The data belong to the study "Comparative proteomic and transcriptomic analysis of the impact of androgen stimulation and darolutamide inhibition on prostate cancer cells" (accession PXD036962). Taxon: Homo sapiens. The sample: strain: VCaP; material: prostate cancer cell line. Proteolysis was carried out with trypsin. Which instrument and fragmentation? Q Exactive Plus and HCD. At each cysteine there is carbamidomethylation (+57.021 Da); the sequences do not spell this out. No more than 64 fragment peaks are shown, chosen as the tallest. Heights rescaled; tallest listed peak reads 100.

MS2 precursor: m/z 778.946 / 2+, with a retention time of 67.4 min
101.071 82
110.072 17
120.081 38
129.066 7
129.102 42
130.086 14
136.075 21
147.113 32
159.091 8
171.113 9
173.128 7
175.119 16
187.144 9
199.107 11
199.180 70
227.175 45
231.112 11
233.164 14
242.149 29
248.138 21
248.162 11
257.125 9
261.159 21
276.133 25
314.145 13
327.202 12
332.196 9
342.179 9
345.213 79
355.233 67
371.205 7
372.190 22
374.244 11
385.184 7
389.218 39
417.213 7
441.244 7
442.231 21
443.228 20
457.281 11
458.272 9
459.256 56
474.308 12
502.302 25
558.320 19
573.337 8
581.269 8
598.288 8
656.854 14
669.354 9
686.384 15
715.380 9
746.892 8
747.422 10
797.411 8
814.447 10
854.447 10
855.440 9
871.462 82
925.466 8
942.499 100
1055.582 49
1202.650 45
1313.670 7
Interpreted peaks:
m/z 942.50: y9
m/z 871.46: y8
m/z 101.07: imm(Q)
m/z 345.21: y3
m/z 199.18: a2
m/z 355.23: b3
m/z 459.26: y4
m/z 1055.58: y10
m/z 227.18: b2
m/z 1202.65: y11
m/z 129.10: y1-H2O
m/z 389.22: LQF internal
m/z 120.08: imm(F)
m/z 147.11: y1
m/z 242.15: LQ internal
m/z 502.30: b4
m/z 276.13: QF internal
m/z 442.23: y4-NH3
m/z 261.16: FL internal
m/z 248.14: QF-CO internal
m/z 558.32: y5
m/z 686.38: y6
m/z 130.09: y1-NH3
m/z 233.16: FL-CO internal
m/z 656.85: y12-H2O++
m/z 314.15: GQQ internal
m/z 327.20: y3-H2O
m/z 474.31: a4
m/z 248.16: y2
m/z 199.11: PT internal
m/z 814.45: y7
m/z 342.18: QVN internal
m/z 257.13: QQ internal
m/z 171.11: PT-CO internal
m/z 332.20: FLA internal
m/z 669.35: y6-NH3
m/z 797.41: y7-NH3
m/z 925.47: y9-NH3
m/z 441.24: y4-H2O
m/z 129.07: AG internal
m/z 385.18: AGQQ internal
Sequence: LLQFLAGQQVNPTK
Certainty: near certain, 99%
PTMs: none | Source protein: Checkpoint protein HUS1 (HUS1, O60921) | Location: 237-250